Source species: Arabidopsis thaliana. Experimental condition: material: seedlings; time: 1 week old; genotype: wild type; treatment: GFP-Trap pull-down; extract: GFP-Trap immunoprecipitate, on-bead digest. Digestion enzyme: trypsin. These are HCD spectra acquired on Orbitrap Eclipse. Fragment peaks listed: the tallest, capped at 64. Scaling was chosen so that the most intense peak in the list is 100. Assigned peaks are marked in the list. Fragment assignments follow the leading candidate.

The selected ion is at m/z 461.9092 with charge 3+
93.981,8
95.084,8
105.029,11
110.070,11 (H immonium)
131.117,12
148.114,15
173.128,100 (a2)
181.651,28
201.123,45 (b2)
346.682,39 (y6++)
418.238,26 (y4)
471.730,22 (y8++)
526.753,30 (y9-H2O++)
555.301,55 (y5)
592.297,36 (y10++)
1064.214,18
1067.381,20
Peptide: SLLQSYHHVSGR 0.90
Elemental formula: C60H94N20O18 | Theoretical neutral mass: 1382.7055 Da | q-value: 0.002 | Observed mass: 1382.706 Da | Termini: one end was not made by the enzyme | Order not fixed by the main ion series: S1-L2, L3-Q4, S5-Y6, V9-R12